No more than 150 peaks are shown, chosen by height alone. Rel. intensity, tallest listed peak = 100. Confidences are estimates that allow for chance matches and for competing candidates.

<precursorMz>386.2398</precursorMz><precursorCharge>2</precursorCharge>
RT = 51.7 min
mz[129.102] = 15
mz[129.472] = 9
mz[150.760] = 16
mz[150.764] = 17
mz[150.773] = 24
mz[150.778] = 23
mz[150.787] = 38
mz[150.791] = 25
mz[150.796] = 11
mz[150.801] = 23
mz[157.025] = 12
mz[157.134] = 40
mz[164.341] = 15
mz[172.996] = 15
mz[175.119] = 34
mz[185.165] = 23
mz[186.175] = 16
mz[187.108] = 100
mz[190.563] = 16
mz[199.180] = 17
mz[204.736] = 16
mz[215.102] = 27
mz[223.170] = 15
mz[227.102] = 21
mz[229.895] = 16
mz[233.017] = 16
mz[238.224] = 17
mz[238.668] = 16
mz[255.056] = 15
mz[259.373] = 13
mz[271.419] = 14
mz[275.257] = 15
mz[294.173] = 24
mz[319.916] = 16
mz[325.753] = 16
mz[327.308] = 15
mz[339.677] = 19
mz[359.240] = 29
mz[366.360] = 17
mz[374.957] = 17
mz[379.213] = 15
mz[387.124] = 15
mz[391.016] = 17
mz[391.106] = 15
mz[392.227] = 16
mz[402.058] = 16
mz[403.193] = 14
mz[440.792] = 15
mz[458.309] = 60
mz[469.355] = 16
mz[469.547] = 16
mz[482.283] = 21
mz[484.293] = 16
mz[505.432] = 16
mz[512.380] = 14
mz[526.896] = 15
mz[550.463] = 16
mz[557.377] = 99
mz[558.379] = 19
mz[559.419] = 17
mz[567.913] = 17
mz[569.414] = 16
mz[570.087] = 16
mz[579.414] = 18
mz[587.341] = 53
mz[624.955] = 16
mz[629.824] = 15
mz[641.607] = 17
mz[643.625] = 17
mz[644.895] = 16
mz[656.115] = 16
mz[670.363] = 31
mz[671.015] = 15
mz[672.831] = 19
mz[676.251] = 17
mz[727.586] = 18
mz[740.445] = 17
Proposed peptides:
#1 DVVVLAR (80%)
Peak assignments:
175.119 y1
359.240 y3
458.309 y4
557.377 y5
215.102 b2
187.108 a2
558.379 y5 13C

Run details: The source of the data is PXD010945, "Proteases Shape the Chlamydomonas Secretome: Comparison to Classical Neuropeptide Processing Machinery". The sample was obtained from Chlamydomonas reinhardtii. Sample details: material: soluble secretome of mating gametes; extract: SDS-PAGE gel slice, tryptic digest. Protein digestion was performed with trypsin. The instrument in this experiment was Orbitrap Fusion.